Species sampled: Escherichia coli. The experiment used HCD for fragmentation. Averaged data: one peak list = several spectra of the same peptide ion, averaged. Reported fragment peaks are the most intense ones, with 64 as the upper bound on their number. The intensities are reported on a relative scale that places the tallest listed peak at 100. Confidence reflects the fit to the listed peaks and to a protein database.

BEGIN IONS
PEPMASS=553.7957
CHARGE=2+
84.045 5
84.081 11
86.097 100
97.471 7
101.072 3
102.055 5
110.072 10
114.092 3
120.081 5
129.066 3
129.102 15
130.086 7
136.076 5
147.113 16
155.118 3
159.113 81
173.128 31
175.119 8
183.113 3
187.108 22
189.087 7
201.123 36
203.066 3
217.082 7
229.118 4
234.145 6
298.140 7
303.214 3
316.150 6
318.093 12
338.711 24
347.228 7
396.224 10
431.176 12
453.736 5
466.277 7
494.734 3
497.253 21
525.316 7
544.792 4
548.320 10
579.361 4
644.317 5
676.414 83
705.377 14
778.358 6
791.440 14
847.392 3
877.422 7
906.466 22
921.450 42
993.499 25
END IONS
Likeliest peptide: LSDDPIYRK
ID confidence: high, 99%
Other contenders: n/a
PTMs: none; Formula: C49H79N13O16; Intensity explained: 63%; Bond coverage: 8 of 8; Order taken from the database: none
Annotation: 147.11: y1 | 303.21: y2 | 466.28: y3 | 579.36: y4 | 676.41: y5 | 338.71: y5++ | 791.44: y6 | 396.22: y6++ | 906.47: y7 | 453.74: y7++ | 993.50: y8 | 497.25: y8++ | 201.12: b2 | 316.15: b3 | 431.18: b4 | 129.10: y1-H2O | 130.09: y1-NH3 | 183.11: b2-H2O | 298.14: b3-H2O | 173.13: a2 | 544.79: precursor-H2O++ | 203.07: int. SD | 318.09: int. SDD | 84.08: imm K-NH3 | 86.10: imm L/I | 136.08: imm Y